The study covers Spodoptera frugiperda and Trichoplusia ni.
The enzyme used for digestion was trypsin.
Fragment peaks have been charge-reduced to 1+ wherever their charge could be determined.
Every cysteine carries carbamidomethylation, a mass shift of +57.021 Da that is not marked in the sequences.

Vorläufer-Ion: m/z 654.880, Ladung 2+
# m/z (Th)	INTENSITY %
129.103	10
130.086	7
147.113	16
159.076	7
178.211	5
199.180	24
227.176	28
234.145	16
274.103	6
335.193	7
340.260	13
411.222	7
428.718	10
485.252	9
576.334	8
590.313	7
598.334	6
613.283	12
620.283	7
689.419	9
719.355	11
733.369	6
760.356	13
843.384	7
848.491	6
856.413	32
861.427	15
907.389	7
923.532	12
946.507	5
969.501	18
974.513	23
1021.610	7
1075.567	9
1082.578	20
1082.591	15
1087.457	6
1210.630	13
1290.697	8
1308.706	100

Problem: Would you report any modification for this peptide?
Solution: Negative.

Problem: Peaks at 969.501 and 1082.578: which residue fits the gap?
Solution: Spacing 113.077 -> leucine or isoleucine (L/I), residue mass 113.084.

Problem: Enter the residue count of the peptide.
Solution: 11 residues.

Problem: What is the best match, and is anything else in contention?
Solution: IILLHELENSK
Estimated confidence: secure, 99%

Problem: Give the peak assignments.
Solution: y1-18 = 129.103 | y1-17 = 130.086 | y1 = 147.113 | a2 = 199.180 | b2 = 227.176 | y2 = 234.145 | b3 = 340.260 | y7^2+ = 428.718 | y8^2+ = 485.252 | y5 = 590.313 | y10^2+ = 598.334 | y6 = 719.355 | y7 = 856.413 | y8 = 969.501 | y9 = 1082.578

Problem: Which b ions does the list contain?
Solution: b2 and b3.

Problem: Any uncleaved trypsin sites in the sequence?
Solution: No missed cleavages.

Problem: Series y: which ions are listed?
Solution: y1, y2, y5, y6, y7, y8, y9 and y10.

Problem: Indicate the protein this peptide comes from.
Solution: Protein unc-13 homolog 4B isoform X1 (LOC118276078, A0A9R0DEE7, Spodoptera frugiperda), residues 622 to 632; it is shared, with other genes numbering 1.